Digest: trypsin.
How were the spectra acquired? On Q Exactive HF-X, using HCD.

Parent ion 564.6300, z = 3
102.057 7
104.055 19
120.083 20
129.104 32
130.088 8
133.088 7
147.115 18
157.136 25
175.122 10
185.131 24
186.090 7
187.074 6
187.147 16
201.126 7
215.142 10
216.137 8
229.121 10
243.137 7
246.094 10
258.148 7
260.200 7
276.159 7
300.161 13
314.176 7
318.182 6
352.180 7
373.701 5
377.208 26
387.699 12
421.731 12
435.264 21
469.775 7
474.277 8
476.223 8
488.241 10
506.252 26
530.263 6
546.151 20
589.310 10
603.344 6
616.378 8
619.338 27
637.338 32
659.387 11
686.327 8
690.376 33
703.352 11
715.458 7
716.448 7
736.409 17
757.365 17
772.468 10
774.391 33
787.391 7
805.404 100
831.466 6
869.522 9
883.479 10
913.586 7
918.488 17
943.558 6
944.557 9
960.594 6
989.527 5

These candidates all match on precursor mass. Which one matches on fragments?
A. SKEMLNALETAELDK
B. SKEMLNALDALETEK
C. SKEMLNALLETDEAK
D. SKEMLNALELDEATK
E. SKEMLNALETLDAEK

It is B, SKEMLNALDALETEK.

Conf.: high, 99%
Fragment matches: y1 147.115 | y2 276.159 | y3 377.208 | y4 506.252 | y5 619.338 | y6 690.376 | y7 805.404 | y8 918.488 | y9 989.527 | b2 216.137 | b4 476.223 | b5 589.310 | b6 703.352 | b6^2 352.180 | b7 774.391 | b7^2 387.699 | y1-18 129.104 | y1-17 130.088 | y2-18 258.148 | y4-18 488.241 | y7-18 787.391 | b6-17 686.327 | b7-17 757.365 | int. AL-28 157.136 | int. AL 185.131 | int. NA 186.090 | int. DA 187.074 | int. LD-28 201.126 | int. LE-28 215.142 | int. LD 229.121 | int. LE 243.137 | int. ALD 300.161 | int. ALE 314.176 | imm. E 102.057 | imm. M 104.055